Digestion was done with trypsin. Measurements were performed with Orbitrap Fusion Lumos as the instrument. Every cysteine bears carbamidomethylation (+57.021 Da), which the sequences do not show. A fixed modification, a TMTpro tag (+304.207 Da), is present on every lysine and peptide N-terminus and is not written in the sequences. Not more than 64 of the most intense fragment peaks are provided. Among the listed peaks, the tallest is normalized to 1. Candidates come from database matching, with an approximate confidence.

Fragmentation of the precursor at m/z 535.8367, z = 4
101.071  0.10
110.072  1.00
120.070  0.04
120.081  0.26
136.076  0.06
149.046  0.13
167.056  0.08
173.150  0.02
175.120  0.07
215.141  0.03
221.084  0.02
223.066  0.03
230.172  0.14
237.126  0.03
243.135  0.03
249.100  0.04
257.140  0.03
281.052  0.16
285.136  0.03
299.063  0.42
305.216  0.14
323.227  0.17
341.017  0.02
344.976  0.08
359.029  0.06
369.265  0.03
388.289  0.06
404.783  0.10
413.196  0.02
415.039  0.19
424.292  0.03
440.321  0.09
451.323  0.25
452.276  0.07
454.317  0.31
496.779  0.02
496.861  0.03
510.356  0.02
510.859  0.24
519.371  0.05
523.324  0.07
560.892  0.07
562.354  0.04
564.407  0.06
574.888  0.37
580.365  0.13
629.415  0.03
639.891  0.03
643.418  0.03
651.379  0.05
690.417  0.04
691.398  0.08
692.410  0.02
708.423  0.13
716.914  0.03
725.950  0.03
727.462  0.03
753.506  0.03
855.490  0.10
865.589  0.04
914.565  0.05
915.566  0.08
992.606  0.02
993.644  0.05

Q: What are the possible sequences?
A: KAVIQHFQEK
Est. probability: 99%
Competing matches: n/a

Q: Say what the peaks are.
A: imm(Q) (101.071) | imm(H) (110.072) | imm(F) (120.081) | HF-CO internal (257.140) | HF internal (285.136) | cleaved tag (305.216) | b1 2+ (369.265) | b2 2+ (404.783) | QHF internal (413.196) | y1 (451.323) | b3 2+ (454.317) | y5 2+ (496.779) | b4 2+ (510.859) | y2-H2O (562.354) | b5 2+ (574.888) | y2 (580.365) | b6 2+ (643.418) | y3-H2O (690.417) | y3-NH3 (691.398) | y3 (708.423) | y4 (855.490)

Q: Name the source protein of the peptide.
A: Amyloid-beta precursor protein (App, P12023), residues 429 to 438.

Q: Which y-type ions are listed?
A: y1, y2, y3, y4 and y5.

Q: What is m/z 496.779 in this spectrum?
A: m/z 496.779: y5 2+, the last 5 residues (HFQEK), charge 2+.